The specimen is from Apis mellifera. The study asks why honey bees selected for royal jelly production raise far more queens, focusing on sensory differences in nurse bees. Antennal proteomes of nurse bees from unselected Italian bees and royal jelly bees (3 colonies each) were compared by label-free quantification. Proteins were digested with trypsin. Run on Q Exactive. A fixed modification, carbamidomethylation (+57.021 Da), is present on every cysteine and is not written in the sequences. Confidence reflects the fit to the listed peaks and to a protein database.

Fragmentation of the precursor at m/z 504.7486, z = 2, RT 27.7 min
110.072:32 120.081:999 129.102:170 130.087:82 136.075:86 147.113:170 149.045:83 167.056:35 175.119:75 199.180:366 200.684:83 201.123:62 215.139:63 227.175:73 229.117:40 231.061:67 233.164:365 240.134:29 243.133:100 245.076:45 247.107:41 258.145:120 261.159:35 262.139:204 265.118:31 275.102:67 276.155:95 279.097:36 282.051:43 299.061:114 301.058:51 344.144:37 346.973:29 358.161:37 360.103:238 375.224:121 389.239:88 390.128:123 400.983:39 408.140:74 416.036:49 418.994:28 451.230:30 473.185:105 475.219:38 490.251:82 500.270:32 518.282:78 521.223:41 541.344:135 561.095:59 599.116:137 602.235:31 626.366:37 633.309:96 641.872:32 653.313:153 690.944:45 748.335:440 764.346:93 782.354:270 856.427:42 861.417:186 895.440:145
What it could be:
1. FLDDELEK (very strong, 99%)
Modifications: none | Calculated monoisotopic mass: 1007.4811 Da | Mass error: +1.5 ppm | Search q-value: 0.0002 | Observed mass: 1007.483 Da
Assignments: y1 at 147.113 | y2 at 276.155 | y3 at 389.239 | y4 at 518.282 | y5 at 633.309 | y6 at 748.335 | y7 at 861.417 | b2 at 261.159 | y1-H2O at 129.102 | y1-NH3 at 130.087 | y2-H2O at 258.145 | y4-H2O at 500.270 | a2 at 233.164 | int(LD-CO) at 201.123 | int(EL-CO) at 215.139 | int(LD) at 229.117 | int(DD) at 231.061 | int(EL) at 243.133 | int(DE) at 245.076 | int(LDD) at 344.144 | int(DEL) at 358.161 | int(DDE) at 360.103 | int(LDDE) at 473.185 | F immonium at 120.081